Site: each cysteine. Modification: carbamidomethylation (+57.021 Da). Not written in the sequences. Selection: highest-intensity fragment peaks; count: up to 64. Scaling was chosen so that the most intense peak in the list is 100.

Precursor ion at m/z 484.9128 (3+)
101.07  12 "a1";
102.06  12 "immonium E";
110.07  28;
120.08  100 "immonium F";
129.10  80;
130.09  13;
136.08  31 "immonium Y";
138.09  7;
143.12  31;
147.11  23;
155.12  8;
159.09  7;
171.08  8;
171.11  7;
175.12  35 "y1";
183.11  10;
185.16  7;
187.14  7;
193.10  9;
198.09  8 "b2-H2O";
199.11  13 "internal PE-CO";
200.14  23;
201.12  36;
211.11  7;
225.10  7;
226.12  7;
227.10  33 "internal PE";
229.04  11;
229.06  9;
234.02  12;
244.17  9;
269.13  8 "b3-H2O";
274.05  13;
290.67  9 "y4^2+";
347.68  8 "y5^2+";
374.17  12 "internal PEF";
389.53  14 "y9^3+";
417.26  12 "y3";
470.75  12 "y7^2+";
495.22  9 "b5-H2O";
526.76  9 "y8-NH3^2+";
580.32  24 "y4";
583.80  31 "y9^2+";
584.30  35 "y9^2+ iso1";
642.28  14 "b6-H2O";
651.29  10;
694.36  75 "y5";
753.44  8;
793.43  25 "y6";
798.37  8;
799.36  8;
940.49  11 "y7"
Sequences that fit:
  QSAPEFVNYNKR - 0.99
Monoisotopic mass: 1451.7157 Da
Precursor mass error: +0.6 ppm
Share of listed intensity explained: 57%
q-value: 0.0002
Source protein: 1-phosphatidylinositol 4,5-bisphosphate phosphodiesterase beta egl-8 (egl-8, G5EBH0)
Position in protein: 799-810
Species: Caenorhabditis elegans
Neutral mass: 1451.717 Da
Residues whose order the peaks leave open: Q1-A3, P4-E5, N10-K11

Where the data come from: The sample was sourced from Caenorhabditis elegans. Sample conditions: material: whole animals, neuronal proteins labelled by TurboID; genotype: pkc-1(nj3) loss of function; pan-neuronal TurboID; time: young adult; extract: streptavidin-enriched proteins, total peptides. Digestion was done with trypsin. Tandem mass spectra were obtained on Q Exactive HF by means of HCD fragmentation.